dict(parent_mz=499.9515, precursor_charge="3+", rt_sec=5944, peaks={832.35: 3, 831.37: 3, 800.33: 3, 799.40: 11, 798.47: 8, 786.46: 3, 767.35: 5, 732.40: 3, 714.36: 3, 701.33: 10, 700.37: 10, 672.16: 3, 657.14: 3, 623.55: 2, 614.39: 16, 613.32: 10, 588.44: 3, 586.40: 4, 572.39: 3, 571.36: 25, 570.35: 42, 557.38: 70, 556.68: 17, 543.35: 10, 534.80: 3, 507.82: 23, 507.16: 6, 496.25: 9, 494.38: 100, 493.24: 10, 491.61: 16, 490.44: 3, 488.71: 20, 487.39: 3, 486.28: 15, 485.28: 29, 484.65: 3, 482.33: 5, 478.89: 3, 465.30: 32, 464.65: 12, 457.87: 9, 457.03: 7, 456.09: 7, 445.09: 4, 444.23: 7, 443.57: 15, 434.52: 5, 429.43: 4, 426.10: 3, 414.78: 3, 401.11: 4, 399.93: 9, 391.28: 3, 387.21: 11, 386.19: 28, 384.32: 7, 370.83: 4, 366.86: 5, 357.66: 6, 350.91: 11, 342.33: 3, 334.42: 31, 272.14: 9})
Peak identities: 272.14 [y(2)] | 386.19 [y(3)] | 485.28 [y(4)] | 613.32 [y(5)] | 700.37 [y(6)] | 350.91 [y(6)++] | 831.37 [y(7)] | 464.65 [y(8)++] | 570.35 [b(3)] | 334.42 [b(4)++] | 798.47 [b(5)] | 399.93 [b(5)++] | 443.57 [b(6)++] | 556.68 [b(8)++]
Matches:
1. [+229.1629]-LNIPMSQVNPR - firm, 99%
Calculated mass: 1496.8336 Da
Share of listed intensity explained: 31%
Bond coverage: 7 of 10
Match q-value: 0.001
Protein match: Sodium/potassium-transporting ATPase subunit alpha-2 (ATP1A2, P50993)
Position in protein: 645-655
Protein's organism: Homo sapiens
Observed mass: 1496.833 Da

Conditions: Sampled organism(s): Homo sapiens. Protein cleavage by trypsin. The spectra come from Orbitrap Fusion, and fragmentation was by CID. Expect fragment mass errors of up to 0.5 m/z.